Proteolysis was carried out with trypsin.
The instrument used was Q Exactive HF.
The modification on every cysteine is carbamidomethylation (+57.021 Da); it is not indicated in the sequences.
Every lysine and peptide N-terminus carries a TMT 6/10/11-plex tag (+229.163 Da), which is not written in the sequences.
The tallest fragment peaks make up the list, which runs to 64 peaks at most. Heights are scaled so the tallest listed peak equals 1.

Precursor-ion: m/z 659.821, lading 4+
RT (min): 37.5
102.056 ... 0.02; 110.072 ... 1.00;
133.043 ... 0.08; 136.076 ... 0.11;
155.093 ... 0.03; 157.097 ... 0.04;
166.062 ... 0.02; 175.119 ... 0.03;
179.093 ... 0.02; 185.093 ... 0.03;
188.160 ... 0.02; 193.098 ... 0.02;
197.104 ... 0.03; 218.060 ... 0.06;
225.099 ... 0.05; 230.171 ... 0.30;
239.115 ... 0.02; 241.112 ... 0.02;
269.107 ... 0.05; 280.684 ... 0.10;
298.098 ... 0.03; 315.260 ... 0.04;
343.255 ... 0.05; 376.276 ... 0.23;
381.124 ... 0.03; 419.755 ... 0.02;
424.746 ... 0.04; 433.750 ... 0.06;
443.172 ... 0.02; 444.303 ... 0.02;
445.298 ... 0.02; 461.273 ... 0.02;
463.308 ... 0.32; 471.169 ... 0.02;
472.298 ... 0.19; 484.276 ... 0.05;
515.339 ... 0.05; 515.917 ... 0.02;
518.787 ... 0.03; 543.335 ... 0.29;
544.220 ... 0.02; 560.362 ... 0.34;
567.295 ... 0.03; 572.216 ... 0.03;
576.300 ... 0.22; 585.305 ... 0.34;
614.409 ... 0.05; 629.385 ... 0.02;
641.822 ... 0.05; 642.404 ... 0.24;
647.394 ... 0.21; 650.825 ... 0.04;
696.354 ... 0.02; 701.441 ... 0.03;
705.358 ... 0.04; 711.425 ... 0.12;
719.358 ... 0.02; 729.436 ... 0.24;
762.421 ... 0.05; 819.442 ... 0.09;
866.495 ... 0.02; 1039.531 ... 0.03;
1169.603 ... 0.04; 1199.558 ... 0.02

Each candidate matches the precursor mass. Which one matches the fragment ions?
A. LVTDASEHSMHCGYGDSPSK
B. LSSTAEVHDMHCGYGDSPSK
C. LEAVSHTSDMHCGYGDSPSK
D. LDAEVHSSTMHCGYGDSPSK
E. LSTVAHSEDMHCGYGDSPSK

Candidate C.

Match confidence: confident
Assignments:
  376.276 y1 +K
  463.308 y2 +S
  560.362 y3 +P
  280.684 y3²⁺
  647.394 y4 +S
  762.421 y5 +D
  819.442 y6 +G
  1039.531 y8 +GY
  1199.558 y9 +C
  343.255 b1 +L
  472.298 b2 +E
  543.335 b3 +A
  642.404 b4 +V
  729.436 b5 +S
  866.495 b6 +H
  433.750 b6²⁺
  484.276 b7²⁺ +T
  1169.603 b9 +SD
  585.305 b9²⁺
  650.825 b10²⁺ +M
  719.358 b11²⁺ +H
  445.298 y2-H2O
  629.385 y4-H2O
  711.425 b5-H2O
  424.746 b6-H2O²⁺
  518.787 b8-H2O²⁺
  576.300 b9-H2O²⁺
  641.822 b10-H2O²⁺
  315.260 a1
  444.303 a2
  515.339 a3
  614.409 a4
  701.441 a5
  157.097 int. SP-CO
  185.093 int. SP
  197.104 int. SH-CO
  218.060 int. CG
  225.099 int. SH
  239.115 int. HT
  241.112 int. MH-CO
  269.107 int. MH
  298.098 int. HC
  381.124 int. CGY
  471.169 int. SDMH
  102.056 imm(E)
  110.072 imm(H)
  133.043 imm(C(cam))
  136.076 imm(Y)
  230.171 intact tag